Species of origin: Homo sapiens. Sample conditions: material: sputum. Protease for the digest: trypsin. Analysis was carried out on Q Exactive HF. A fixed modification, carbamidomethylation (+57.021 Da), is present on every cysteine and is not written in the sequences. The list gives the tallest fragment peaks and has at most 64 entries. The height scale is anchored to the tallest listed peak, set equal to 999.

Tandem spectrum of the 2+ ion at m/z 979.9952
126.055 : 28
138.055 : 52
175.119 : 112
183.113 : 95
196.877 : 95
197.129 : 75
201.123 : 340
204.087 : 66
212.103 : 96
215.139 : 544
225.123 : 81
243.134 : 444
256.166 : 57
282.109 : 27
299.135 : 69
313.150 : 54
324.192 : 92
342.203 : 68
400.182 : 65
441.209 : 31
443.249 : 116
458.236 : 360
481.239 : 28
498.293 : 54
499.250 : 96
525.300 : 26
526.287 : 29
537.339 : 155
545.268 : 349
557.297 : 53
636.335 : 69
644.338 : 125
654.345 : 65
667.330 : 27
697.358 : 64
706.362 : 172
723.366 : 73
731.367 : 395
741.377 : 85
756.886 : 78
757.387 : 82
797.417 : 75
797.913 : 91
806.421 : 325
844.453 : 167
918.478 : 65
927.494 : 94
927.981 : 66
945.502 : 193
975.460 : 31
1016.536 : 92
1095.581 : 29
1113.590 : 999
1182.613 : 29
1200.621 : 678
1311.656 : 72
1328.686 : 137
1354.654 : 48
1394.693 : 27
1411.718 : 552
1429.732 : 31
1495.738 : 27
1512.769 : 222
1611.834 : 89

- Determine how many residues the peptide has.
  19 amino acid residues.

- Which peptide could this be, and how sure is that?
  GEIVMTQSPATLSVSPGER [high, 99%]

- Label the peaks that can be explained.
  1113.590 (y11), 1200.621 (y12), 1411.718 (y14-H2O), 215.139 (TL internal), 243.134 (EI internal), 731.367 (y7), 458.236 (y4), 545.268 (y5), 201.123 (LS internal), 945.502 (y9), 706.362 (y14-H2O++), 844.453 (y8), 1328.686 (y13), 644.338 (y6), 175.119 (y1), 183.113 (LS-H2O internal), 927.494 (y9-H2O), 324.192 (EIV-H2O internal), 1016.536 (y10), 225.123 (EI-H2O internal), 197.129 (TL-H2O internal), 1311.656 (y13-NH3), 342.203 (EIV internal), 313.150 (QSP internal), 557.297 (y11++), 441.209 (y4-NH3), 1429.732 (y14), 1095.581 (y11-H2O), 1182.613 (y12-H2O)

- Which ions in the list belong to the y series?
  y1, y4, y5, y6, y7, y8, y9, y10, y11, y12, y13 and y14.

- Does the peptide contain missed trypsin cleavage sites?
  No site was missed.